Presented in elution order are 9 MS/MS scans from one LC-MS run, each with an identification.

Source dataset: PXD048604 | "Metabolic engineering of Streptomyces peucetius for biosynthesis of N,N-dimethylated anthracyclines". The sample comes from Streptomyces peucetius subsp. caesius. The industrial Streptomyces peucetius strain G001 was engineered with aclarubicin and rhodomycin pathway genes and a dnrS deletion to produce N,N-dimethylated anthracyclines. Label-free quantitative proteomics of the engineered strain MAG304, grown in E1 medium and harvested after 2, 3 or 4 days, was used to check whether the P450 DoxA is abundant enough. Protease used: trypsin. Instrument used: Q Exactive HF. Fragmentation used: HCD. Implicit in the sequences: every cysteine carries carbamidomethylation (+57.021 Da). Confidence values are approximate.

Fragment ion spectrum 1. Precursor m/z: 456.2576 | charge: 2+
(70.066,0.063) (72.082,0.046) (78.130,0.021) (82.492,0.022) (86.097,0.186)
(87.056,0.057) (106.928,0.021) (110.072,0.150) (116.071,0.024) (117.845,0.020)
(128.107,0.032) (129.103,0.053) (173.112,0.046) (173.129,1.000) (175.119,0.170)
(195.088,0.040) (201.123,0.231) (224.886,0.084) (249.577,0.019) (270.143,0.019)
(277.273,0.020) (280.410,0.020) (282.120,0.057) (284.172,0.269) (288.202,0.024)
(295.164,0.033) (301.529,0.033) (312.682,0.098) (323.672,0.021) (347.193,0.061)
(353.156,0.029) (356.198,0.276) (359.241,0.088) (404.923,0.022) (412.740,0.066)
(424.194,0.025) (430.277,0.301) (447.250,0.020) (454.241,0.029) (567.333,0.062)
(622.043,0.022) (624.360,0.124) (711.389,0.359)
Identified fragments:
y1+ 175.12
y2+ 288.20
y3+ 359.24
y4+ 430.28
y5+ 567.33
y5++ 284.17
y6+ 624.36
y6++ 312.68
y7+ 711.39
y7++ 356.20
y8++ 412.74
b2+ 201.12
y7-H2O++ 347.19
b3-H2O+ 270.14
a2+ 173.13
p-H2O++ 447.25
int GH 195.09
int SGH 282.12
int SGHA 353.16
imm(L/I) 86.10
imm(H) 110.07
Best match: SLSGHAALR - 99%
Modifications: none | Mass error: +2.4 ppm | Bonds covered: 8 of 8 | Precursor neutral mass: 910.501 Da | Order not shown by the fragments: none

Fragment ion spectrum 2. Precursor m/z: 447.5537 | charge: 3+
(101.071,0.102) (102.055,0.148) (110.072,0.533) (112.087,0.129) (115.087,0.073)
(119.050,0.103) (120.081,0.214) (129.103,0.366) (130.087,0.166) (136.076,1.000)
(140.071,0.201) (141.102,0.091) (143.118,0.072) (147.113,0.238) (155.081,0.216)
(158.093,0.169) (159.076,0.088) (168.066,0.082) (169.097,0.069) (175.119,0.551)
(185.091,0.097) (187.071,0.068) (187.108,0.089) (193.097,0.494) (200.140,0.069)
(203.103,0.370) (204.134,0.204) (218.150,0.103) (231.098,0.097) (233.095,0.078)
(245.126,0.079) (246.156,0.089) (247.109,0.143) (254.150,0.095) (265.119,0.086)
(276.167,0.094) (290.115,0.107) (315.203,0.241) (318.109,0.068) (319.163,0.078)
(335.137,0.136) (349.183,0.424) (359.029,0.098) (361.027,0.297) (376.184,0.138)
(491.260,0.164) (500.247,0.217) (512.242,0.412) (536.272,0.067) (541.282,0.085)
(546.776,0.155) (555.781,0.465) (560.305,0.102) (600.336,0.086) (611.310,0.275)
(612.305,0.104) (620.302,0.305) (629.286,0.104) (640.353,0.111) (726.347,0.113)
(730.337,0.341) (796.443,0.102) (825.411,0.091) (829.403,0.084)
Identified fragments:
y1+ 175.12
y3+ 349.18
y4+ 512.24
y5+ 611.31
y6+ 726.35
y7+ 825.41
y8++ 491.26
y9++ 555.78
y10++ 620.30
b2+ 231.10
b6+ 730.34
b7+ 829.40
y1-NH3+ 158.09
y2-NH3+ 245.13
y9-H2O++ 546.78
a2+ 203.10
int ERVD 500.25
imm(E) 102.06
imm(R-NH3) 112.09
imm(Y) 136.08
Best match: TEERVDVYSSR - 99%
Modifications: none | Mass error: +1.8 ppm | Bonds covered: 9 of 10 | Precursor neutral mass: 1339.639 Da | Order not shown by the fragments: none

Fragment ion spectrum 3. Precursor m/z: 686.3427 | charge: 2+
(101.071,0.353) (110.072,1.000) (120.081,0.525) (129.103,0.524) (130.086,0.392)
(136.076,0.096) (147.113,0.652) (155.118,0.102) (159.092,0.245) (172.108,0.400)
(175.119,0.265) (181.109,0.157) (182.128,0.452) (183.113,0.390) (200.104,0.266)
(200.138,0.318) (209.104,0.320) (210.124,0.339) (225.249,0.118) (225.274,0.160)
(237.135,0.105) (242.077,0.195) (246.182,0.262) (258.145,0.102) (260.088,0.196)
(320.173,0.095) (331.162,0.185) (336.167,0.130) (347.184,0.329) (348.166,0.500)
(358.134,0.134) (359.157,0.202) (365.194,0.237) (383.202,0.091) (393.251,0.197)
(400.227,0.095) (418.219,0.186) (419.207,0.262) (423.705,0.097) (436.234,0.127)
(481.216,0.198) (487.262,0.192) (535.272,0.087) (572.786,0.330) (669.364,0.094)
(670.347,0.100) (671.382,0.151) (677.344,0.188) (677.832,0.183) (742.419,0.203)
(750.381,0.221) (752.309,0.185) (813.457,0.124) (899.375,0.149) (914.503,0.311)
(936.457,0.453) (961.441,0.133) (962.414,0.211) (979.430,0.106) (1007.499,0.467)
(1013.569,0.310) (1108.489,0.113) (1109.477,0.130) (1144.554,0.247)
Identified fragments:
y1+ 147.11
y2+ 246.18
y3+ 393.25
y6+ 750.38
y7+ 936.46
y8+ 1007.50
y9+ 1144.55
y9++ 572.79
b3+ 365.19
b4+ 436.23
b8+ 979.43
y1-H2O+ 129.10
y1-NH3+ 130.09
b2-H2O+ 210.12
b3-H2O+ 347.18
b3-NH3+ 348.17
b4-H2O+ 418.22
b4-NH3+ 419.21
b7-H2O++ 423.71
b8-H2O+ 961.44
b8-NH3+ 962.41
b8-H2O++ 481.22
b9-H2O+ 1108.49
b9-NH3+ 1109.48
a1+ 101.07
a2+ 200.14
p-H2O++ 677.34
p-NH3++ 677.83
int HA-CO 181.11
int HA 209.10
int VH 237.14
int NQD 358.13
imm(H) 110.07
imm(F) 120.08
imm(W) 159.09
Best match: QVHAWNQDFVK - 99%
Modifications: none | Mass error: -1.7 ppm | Bonds covered: 7 of 10 | Precursor neutral mass: 1370.671 Da | Order not shown by the fragments: Q1-V2, N6-D8
Probably co-isolated: DSGVVTAAALSPQR [z=2] - y1+ 175.12, b3+ 260.09, b4+ 359.16, y4+ 487.26, y6+ 671.38, y7+ 742.42, y8+ 813.46, y9+ 914.50

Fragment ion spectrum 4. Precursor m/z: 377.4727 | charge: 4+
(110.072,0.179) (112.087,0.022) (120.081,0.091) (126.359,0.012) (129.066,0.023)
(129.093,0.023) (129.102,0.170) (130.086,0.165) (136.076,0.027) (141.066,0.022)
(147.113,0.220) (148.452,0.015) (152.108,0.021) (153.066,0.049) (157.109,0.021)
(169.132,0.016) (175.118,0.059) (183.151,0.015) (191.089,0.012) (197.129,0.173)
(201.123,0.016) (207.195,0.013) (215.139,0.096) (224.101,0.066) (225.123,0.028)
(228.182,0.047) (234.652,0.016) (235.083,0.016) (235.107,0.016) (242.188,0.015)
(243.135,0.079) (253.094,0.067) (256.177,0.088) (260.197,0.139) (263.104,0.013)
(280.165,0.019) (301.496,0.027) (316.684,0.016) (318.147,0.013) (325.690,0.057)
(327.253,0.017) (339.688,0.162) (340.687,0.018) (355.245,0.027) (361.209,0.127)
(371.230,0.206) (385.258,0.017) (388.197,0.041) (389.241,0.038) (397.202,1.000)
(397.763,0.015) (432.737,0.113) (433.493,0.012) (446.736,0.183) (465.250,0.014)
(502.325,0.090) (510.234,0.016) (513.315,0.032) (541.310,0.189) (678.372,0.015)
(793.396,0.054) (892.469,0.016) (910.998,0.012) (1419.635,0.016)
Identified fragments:
y1+ 147.11
y2+ 260.20
y3+ 389.24
y4+ 502.33
b2+ 256.18
b3+ 355.25
b5+ 541.31
b6+ 678.37
b6++ 339.69
b7+ 793.40
b7++ 397.20
b8+ 892.47
b8++ 446.74
y1-H2O+ 129.10
y1-NH3+ 130.09
y2-H2O+ 242.19
y3-H2O+ 371.23
b2-NH3++ 120.08
b7-H2O++ 388.20
a2+ 228.18
a3+ 327.25
a5+ 513.32
int IE-CO 215.14
int IE-H2O 225.12
int IE 243.14
int HD 253.09
int HDVL 465.25
imm(H) 110.07
imm(R-NH3) 112.09
Best match: RVVGEHDVLIEIK - 99%
Modifications: none | Mass error: +3.4 ppm | Bonds covered: 10 of 12 | Precursor neutral mass: 1505.862 Da | Order not shown by the fragments: R1-V2, G4-E5

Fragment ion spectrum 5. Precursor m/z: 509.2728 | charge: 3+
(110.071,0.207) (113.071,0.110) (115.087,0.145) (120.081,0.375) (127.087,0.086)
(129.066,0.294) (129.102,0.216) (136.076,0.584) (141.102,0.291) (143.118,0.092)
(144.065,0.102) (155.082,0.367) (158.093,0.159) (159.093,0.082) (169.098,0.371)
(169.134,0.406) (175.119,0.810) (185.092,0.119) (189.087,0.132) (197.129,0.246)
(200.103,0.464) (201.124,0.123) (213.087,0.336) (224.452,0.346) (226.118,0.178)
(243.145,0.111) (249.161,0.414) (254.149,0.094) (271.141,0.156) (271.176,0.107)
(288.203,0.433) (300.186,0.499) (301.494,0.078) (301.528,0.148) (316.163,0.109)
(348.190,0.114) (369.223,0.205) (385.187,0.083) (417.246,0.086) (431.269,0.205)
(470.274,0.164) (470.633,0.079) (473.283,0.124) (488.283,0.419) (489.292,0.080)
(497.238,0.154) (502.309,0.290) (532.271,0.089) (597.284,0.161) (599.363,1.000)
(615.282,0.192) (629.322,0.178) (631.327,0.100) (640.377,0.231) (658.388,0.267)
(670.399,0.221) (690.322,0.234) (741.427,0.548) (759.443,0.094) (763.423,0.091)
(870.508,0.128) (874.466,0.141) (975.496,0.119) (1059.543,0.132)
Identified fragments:
y1+ 175.12
y2+ 288.20
y3+ 417.25
y4+ 488.28
y6+ 658.39
y7+ 759.44
y8+ 874.47
y10+ 1059.54
b2+ 129.07
b3+ 200.10
b4+ 271.14
y1-NH3+ 158.09
y2-NH3+ 271.18
y4-H2O+ 470.27
y6-H2O+ 640.38
y7-H2O+ 741.43
a4+ 243.15
int PVG 254.15
int PVGQD 497.24
Best match: AGAAPVGQDTGLAEIR - 99%
Modifications: none | Mass error: +4.5 ppm | Bonds covered: 11 of 15 | Precursor neutral mass: 1524.797 Da | Order not shown by the fragments: A1-G2, P5-V6, G7-Q8, G11-L12

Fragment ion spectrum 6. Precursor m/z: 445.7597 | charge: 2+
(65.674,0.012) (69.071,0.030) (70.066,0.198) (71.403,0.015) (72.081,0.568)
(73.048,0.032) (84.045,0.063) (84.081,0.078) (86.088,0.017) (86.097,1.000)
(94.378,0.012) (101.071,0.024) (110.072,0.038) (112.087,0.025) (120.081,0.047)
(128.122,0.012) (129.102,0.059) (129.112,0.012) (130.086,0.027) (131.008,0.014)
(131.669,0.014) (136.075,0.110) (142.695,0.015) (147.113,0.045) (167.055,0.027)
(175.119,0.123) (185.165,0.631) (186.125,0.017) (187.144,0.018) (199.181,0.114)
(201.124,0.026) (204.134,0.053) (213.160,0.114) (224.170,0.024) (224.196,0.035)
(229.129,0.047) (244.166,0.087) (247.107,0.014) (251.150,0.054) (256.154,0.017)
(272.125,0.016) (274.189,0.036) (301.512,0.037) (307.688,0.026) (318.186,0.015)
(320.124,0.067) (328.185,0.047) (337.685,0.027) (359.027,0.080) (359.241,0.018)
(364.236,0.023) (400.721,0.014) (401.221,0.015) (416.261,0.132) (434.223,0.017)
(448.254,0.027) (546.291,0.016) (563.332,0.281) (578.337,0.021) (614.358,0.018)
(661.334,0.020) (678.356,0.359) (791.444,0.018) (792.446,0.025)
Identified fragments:
y1+ 175.12
y3+ 359.24
y4+ 416.26
y5+ 563.33
y6+ 678.36
y7+ 791.44
b2+ 213.16
b3+ 328.19
y2-NH3+ 229.13
y6-NH3+ 661.33
a2+ 185.17
int DFG 320.12
imm(V) 72.08
imm(L/I) 86.10
imm(R-NH3) 112.09
imm(F) 120.08
Best match: VIDFGIAR - 99%
Modifications: none | Mass error: +3.0 ppm | Bonds covered: 6 of 7 | Precursor neutral mass: 889.505 Da | Order not shown by the fragments: I6-A7

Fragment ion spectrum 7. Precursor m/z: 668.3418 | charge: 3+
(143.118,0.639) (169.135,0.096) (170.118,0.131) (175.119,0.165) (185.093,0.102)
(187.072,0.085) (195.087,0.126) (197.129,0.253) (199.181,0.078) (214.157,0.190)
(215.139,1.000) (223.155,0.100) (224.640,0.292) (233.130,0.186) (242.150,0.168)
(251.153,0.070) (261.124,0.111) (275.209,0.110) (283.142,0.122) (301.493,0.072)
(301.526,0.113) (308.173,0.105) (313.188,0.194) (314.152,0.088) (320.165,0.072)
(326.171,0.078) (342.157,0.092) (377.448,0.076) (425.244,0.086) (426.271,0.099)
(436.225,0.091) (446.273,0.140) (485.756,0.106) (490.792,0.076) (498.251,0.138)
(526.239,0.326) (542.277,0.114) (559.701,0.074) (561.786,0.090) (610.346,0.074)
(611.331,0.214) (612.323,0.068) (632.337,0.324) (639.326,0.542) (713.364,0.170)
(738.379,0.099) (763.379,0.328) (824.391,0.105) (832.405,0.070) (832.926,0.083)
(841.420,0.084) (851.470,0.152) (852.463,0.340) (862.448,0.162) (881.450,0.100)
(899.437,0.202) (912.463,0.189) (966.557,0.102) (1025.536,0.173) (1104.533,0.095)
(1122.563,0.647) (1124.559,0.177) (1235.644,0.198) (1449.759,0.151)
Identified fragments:
y2+ 275.21
y4+ 446.27
y6+ 632.34
y7+ 763.38
y8+ 862.45
y10+ 1122.56
y10++ 561.79
y11+ 1235.64
b8+ 881.45
a2+ 215.14
int GHL 308.17
int FGH 342.16
int PSFGH 526.24
int PSFGHL 639.33
Best match: EIPSFGHLPYVMGEGNKK - 90%
Modifications: none | Mass error: +2.7 ppm | Bonds covered: 7 of 17 | Precursor neutral mass: 2002.004 Da | Order not shown by the fragments: E1-H7, P9-Y10, G13-E14, G15-N16

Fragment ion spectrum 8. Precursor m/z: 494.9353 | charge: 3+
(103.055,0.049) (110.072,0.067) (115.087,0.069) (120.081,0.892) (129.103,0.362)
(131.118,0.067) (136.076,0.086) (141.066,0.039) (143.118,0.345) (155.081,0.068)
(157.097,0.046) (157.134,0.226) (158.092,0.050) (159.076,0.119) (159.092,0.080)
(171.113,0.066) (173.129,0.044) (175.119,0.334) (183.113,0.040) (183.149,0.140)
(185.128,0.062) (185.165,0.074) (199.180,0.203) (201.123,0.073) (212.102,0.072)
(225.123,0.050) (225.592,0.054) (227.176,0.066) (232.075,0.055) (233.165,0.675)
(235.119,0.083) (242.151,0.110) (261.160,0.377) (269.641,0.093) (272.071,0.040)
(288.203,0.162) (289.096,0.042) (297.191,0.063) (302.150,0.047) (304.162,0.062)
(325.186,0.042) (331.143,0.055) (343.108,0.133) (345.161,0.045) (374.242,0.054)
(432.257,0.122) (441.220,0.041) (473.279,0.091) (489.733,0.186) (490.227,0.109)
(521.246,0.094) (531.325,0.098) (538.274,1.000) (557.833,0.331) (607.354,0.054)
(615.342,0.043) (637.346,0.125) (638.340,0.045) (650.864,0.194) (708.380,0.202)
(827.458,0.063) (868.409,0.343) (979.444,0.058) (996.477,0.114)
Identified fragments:
y1+ 175.12
y2+ 304.16
y3+ 441.22
y4+ 538.27
y4++ 269.64
y5+ 637.35
y6+ 708.38
y7+ 868.41
y8+ 996.48
b2+ 261.16
b3+ 374.24
y1-NH3+ 158.09
y4-NH3+ 521.25
y8-NH3+ 979.44
y8-H2O++ 489.73
y8-NH3++ 490.23
a2+ 233.17
int AV-CO 143.12
int AV 171.11
int LL-CO 199.18
int LL 227.18
int CA 232.08
int PH 235.12
int LQ 242.15
int QC 289.10
int CAV 331.14
imm(H) 110.07
imm(F) 120.08
Best match: LFLLQCAVPHER - 99%
Modifications: only the fixed ones | Mass error: +1.9 ppm | Bonds covered: 10 of 11 | Precursor neutral mass: 1481.784 Da | Order not shown by the fragments: L1-F2

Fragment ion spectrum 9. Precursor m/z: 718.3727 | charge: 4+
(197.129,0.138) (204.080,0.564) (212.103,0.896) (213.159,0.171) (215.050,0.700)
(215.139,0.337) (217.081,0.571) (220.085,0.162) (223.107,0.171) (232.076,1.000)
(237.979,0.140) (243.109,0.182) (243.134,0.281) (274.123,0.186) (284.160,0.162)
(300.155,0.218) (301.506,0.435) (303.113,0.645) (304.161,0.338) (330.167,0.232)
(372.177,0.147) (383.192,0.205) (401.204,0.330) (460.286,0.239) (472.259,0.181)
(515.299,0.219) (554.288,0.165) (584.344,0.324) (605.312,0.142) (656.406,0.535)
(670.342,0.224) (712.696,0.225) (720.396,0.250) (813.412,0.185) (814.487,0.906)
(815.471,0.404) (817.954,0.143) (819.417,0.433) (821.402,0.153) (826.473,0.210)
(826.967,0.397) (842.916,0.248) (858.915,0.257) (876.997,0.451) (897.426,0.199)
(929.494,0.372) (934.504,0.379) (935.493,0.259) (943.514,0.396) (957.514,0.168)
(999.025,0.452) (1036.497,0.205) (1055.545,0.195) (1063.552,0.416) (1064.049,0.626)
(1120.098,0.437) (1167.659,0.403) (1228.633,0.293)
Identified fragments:
y4+ 460.29
y6+ 656.41
y8+ 814.49
y9+ 929.49
y15++ 826.47
y16++ 877.00
y17++ 934.50
y18++ 999.03
y19++ 1063.55
y20++ 1120.10
b2+ 232.08
b3+ 303.11
y15-NH3++ 817.95
a2+ 204.08
int PVS 284.16
int LSE 330.17
int ELE 372.18
int ALSE 401.20
y15++ 13C 826.97
y19++ 13C 1064.05
Best match: ACALSELEEDTPKRVELDGTPVSVVR - 90%
Modifications: only the fixed ones | Mass error: +4.4 ppm | Bonds covered: 12 of 25 | Precursor neutral mass: 2869.462 Da | Order not shown by the fragments: A1-C2, L4-E6, P12-L17, G19-T20, P21-V22, S23-R26